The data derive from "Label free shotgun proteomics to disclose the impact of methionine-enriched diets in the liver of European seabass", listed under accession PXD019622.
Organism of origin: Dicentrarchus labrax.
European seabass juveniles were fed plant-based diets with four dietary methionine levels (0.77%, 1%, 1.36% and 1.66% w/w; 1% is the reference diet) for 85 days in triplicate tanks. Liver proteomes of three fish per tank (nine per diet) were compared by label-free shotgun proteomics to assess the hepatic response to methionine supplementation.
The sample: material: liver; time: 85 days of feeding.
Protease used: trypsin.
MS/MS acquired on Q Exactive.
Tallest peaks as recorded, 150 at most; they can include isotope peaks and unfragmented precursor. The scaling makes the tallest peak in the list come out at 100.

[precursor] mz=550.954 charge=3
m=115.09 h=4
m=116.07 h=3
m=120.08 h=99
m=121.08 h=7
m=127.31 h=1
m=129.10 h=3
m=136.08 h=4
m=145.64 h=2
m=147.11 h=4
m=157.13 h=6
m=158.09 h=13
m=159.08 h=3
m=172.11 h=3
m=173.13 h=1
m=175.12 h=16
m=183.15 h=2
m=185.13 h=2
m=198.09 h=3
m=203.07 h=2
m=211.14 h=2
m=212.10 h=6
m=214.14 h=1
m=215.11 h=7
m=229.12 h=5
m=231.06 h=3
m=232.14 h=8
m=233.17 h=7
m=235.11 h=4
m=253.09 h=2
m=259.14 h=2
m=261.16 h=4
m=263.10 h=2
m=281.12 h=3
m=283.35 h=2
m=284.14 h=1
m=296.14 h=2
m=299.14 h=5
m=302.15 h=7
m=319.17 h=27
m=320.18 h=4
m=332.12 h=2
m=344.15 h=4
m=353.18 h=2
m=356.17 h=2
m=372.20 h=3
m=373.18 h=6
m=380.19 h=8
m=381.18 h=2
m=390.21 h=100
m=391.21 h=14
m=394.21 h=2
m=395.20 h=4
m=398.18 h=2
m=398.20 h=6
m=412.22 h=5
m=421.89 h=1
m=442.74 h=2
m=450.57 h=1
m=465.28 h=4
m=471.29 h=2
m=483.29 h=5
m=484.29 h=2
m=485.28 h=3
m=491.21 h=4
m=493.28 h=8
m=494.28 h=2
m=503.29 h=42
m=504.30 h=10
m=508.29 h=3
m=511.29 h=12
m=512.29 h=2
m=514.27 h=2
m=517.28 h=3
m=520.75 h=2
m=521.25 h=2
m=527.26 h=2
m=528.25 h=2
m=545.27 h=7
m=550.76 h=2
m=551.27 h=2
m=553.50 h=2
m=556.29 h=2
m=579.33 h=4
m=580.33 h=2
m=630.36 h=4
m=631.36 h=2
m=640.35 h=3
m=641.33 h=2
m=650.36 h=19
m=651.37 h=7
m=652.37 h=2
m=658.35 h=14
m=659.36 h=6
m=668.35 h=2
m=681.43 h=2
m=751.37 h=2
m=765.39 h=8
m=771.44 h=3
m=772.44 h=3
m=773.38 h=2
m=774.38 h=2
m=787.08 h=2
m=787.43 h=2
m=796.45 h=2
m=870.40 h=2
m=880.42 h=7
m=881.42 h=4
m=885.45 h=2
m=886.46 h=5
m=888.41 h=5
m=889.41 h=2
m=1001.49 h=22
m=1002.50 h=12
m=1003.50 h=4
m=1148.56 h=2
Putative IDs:
1. IPNSVFLDDFLASGR (confident, 99%)
Modified residues: none
Chemical formula: C75H115N19O23
Calculated monoisotopic mass: 1649.8413 Da
Explained intensity: 82%
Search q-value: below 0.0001
Protein match: Acetoacetyl-CoA synthetase (aacs, A0A8C4HZ94)
Protein positions: 255-269
Residues whose order the peaks leave open: I1-P2, N3-S4
Fragment ions: [(390.21, "y4"), (120.08, "Imm-F"), (503.29, "y5"), (319.17, "y3"), (1001.49, "b9"), (650.36, "y6"), (175.12, "y1"), (658.35, "b6"), (391.21, "y4+i"), (158.09, "y1-NH3"), (511.29, "b5"), (1002.50, "b9+i"), (504.30, "y5+i"), (493.28, "b5-H2O"), (765.39, "y7"), (232.14, "y2"), (880.42, "y8"), (233.17, "FL-CO internal"), (545.27, "parent-NH3^3"), (651.37, "y6+i"), (302.15, "y3-NH3"), (215.11, "y2-NH3"), (121.08, "Imm-F+i"), (398.20, "PNSV internal"), (212.10, "PN internal"), (659.36, "b6+i"), (157.13, "LA-CO internal"), (373.18, "y4-NH3"), (886.46, "b8"), (299.14, "PNS internal"), (412.22, "b4"), (229.12, "LD internal"), (483.29, "a5"), (235.11, "DF-CO internal"), (1003.50, "b9+2i"), (881.42, "y8+i"), (630.36, "a6"), (261.16, "FL internal"), (344.15, "LDD internal"), (491.21, "FLDD internal"), (320.18, "y3+i"), (281.12, "PNS-H2O internal"), (231.06, "DD internal"), (640.35, "b6-H2O"), (485.28, "y5-H2O"), (372.20, "y4-H2O"), (159.08, "AS internal"), (771.44, "b7"), (394.21, "b4-H2O"), (185.13, "LA internal"), (211.14, "b2"), (631.36, "a6+i"), (263.10, "DF internal"), (641.33, "b6-NH3"), (1148.56, "b10"), (652.37, "y6+2i"), (512.29, "b5+i"), (183.15, "a2"), (203.07, "DD-CO internal"), (484.29, "a5+i"), (494.28, "b5-H2O+i")]